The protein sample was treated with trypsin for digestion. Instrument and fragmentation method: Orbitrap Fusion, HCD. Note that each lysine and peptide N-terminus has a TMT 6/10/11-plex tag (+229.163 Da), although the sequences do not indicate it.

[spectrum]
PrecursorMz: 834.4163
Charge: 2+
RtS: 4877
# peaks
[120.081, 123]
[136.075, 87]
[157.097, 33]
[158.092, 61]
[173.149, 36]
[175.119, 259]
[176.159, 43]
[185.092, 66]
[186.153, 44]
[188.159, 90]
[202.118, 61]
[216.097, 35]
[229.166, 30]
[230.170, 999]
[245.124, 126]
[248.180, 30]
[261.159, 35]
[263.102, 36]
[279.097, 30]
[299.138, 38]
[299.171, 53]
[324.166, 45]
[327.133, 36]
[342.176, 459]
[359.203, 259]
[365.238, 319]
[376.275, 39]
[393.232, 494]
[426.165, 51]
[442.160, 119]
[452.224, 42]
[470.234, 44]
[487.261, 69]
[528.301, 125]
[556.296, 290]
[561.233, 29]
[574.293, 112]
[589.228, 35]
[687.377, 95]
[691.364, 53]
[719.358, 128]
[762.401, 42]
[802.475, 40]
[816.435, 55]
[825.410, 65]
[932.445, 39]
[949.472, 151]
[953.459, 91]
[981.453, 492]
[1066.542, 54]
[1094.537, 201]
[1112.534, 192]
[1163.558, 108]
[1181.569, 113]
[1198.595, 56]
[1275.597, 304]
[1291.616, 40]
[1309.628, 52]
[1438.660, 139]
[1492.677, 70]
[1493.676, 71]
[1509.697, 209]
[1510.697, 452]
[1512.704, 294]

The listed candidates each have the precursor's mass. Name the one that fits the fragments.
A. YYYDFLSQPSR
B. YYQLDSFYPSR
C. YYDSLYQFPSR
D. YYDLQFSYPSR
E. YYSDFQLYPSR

A, peptide YYYDFLSQPSR.

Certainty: 0.99
Interpreted peaks: {"y(1)": 175.119, "y(3)": 359.203, "y(4)": 487.261, "y(5)": 574.293, "y(6)": 687.377, "y(8)": 949.472, "y(9)": 1112.534, "y(10)": 1275.597, "b(1)": 393.232, "b(2)": 556.296, "b(3)": 719.358, "b(5)": 981.453, "b(6)": 1094.537, "b(7)": 1181.569, "b(8)": 1309.628, "y(1)-NH3": 158.092, "y(2)-NH3": 245.124, "y(3)-NH3": 342.176, "y(4)-NH3": 470.234, "y(7)-H2O": 816.435, "y(8)-NH3": 932.445, "b(7)-H2O": 1163.558, "b(8)-H2O": 1291.616, "a(1)": 365.238, "a(2)": 528.301, "a(3)": 691.364, "a(5)": 953.459, "a(6)": 1066.542, "precursor-H2O^2+": 825.410, "int. PS-CO": 157.097, "int. PS": 185.092, "int. SQ": 216.097, "int. FL": 261.159, "int. DF": 263.102, "int. YD": 279.097, "int. YY-CO": 299.138, "int. YY": 327.133, "int. YDF": 426.165, "int. YYD": 442.160, "int. YYDF": 589.228, "imm(F)": 120.081, "imm(Y)": 136.075, "whole tag": 230.170}